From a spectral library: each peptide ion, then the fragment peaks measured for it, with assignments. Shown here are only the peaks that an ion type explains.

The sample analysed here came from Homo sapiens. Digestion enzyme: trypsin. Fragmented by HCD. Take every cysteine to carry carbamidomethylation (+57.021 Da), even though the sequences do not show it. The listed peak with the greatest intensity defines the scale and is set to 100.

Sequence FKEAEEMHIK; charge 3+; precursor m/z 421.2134
110.071 20 immonium H
120.081 53 immonium F
129.102 100 y1-H2O
130.086 9 y1-NH3
147.113 32 y1
230.114 4 b4-NH3 2+
260.196 6 y2
276.171 7 b2
397.255 20 y3
528.302 17 y4
657.338 8 y5
Assignment confidence: 0.99

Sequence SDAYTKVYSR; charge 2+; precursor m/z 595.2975
136.076 52 immonium Y
175.073 12 a2
175.120 24 y1
187.073 3 int(DA)
203.067 49 b2
207.114 11 int(AY-CO)
230.151 14 int(TK)
235.109 10 int(AY)
246.110 6 a3
251.104 6 int(YS)
256.094 3 b3-H2O
262.153 13 y2
265.119 8 int(YT)
274.104 66 b3
326.694 6 y5 2+
336.157 7 int(AYT)
377.218 18 y6 2+
409.174 10 a4
425.215 33 y3
437.169 8 b4
458.749 38 y7 2+
485.266 13 y8-H2O 2+
485.760 7 y8-NH3 2+
494.268 79 y8 2+
524.285 55 y4
538.219 8 b5
551.784 14 y9 2+
586.293 26 p-H2O 2+
652.381 53 y5
735.422 4 y6-H2O
753.428 100 y6
765.380 8 b7
916.495 28 y7
987.528 15 y8
Assignment confidence: 0.99

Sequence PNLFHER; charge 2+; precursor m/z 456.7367
110.071 5 immonium H
120.081 3 immonium F
175.119 28 y1
184.108 16 a2
195.076 2 b2-NH3
200.139 7 int(NL-CO)
212.103 95 b2
228.134 3 int(NL)
267.108 3 int(HE)
294.647 3 y4 2+
297.192 2 a3
304.161 16 y2
307.176 2 b3-H2O
325.186 27 b3
351.190 5 y5 2+
398.217 3 int(LFH)
399.698 4 y6-NH3 2+
408.211 16 y6 2+
423.208 1 y3-H2O
424.194 6 y3-NH3
441.219 58 y3
444.259 4 a4
447.729 3 p-H2O 2+
448.224 24 p-NH3 2+
472.253 2 b4
512.260 1 int(NLFH)
570.276 1 y4-H2O
571.262 5 y4-NH3
581.321 2 a5
588.288 97 y4
609.313 2 b5
684.345 5 y5-NH3
701.371 92 y5
738.355 3 b6
798.388 15 y6-NH3
815.414 100 y6
Assignment confidence: 0.99